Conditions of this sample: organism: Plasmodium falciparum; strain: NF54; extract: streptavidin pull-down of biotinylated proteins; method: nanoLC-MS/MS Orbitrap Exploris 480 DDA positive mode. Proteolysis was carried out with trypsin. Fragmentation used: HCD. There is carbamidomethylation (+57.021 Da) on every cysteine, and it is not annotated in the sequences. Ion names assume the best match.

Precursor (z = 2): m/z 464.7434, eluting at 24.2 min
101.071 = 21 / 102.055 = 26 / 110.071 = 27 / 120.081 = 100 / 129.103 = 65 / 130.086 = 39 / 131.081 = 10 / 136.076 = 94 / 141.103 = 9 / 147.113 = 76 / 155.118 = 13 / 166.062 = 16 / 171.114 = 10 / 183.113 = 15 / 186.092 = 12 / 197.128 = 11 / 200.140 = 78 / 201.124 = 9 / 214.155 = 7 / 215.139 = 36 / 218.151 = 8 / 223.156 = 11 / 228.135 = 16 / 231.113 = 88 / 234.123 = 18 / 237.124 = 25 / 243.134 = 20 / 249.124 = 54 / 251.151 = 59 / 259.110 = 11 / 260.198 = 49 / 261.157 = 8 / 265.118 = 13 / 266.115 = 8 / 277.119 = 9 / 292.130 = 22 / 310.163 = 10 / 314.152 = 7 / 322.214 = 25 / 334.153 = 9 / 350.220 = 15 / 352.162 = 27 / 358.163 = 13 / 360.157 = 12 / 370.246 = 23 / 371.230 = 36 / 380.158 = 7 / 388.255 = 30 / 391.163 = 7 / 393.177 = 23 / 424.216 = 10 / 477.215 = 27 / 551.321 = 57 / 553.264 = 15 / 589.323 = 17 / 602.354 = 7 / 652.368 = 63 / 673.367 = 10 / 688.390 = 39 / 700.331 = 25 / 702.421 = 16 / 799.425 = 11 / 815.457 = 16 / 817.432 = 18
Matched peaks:
ion	m/z
y1 +K	147.113
y2 +L	260.198
y3 +Q	388.255
y4 +Y	551.321
y5 +T	652.368
b2 +EF	277.119
y1-H2O	129.103
y1-NH3	130.086
y3-H2O	370.246
y3-NH3	371.230
b2-H2O	259.110
b3-H2O	360.157
a1	102.055
a2	249.124
internal TY-CO	237.124
internal TY	265.118
internal YQ	292.130
internal TYQ	393.177
immonium Q	101.071
immonium F	120.081
immonium Y	136.076
Candidate sequences:
1. EFTYQLK | 99%
Molecular formula: C44H65N9O13
Calculated monoisotopic mass: 927.4702 Da
Error: +2.2 ppm
Bond coverage: 5 of 6
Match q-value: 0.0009